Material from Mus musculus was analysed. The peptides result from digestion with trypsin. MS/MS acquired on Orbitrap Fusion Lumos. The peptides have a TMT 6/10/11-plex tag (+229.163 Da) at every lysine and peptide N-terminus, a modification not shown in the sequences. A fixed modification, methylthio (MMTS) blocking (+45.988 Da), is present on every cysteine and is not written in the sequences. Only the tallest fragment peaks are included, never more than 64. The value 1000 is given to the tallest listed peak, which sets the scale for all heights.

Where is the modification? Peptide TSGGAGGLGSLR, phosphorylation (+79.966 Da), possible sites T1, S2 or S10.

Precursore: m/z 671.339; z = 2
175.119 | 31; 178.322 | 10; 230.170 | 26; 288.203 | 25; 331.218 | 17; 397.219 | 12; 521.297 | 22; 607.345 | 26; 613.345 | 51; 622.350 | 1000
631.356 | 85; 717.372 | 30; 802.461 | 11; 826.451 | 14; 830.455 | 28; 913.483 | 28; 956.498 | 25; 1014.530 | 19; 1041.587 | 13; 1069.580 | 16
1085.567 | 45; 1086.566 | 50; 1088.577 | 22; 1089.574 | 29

Judged by b7 at 717.372 and b8 at 830.455, the fit is to S10 and not to S2. For b1 at 331.218, b7 at 717.372 and b8 at 830.455, S10 gives a match and placement on T1 gives none. TSGGAGGLGS(ph)LR, with S10 as the site.

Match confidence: confident
Marked peaks:
y1 175.119
whole tag 230.170
y2 288.203
b1 331.218
prec-H3PO4 2+ 622.350
b7 717.372
a8 802.461
y10-H3PO4 826.451
b8 830.455
y11-H3PO4 913.483
b10-H3PO4 956.498
b11-H3PO4 1069.580